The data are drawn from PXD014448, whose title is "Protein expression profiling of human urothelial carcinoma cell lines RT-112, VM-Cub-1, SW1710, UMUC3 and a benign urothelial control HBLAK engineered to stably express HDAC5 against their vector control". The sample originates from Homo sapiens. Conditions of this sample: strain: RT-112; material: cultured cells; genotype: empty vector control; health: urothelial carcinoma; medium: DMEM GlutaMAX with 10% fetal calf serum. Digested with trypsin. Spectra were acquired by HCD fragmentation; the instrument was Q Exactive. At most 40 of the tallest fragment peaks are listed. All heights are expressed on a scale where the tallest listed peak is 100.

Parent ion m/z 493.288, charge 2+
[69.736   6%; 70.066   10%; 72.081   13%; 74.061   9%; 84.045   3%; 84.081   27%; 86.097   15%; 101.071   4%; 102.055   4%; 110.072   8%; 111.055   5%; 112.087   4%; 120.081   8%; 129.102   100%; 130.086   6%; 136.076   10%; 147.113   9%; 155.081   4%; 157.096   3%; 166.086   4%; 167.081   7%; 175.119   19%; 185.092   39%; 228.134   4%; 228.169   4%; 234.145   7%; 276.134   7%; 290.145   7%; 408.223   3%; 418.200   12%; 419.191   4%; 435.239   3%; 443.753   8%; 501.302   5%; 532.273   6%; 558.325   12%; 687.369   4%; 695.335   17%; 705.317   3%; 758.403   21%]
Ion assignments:
- y1, 147.11
- y2, 234.15
- y5, 501.30
- y6, 558.33
- y7, 687.37
- y8, 758.40
- y9(2+), 443.75
- b2, 228.17
- y1-18, 129.10
- y1-17, 130.09
- y9-17(2+), 435.24
- imm. P, 70.07
- imm. V, 72.08
- imm. E-18, 84.05
- imm. K-17, 84.08
- imm. L/I, 86.10
- imm. E, 102.06
First choice: VKAEGPGLSK - firm
Formula: C43H76N12O14
Theoretical neutral mass: 984.5604 Da
Intensity explained: 56%
Bond coverage: 7 of 9
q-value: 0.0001
Organism: Homo sapiens
Neutral mass: 984.561 Da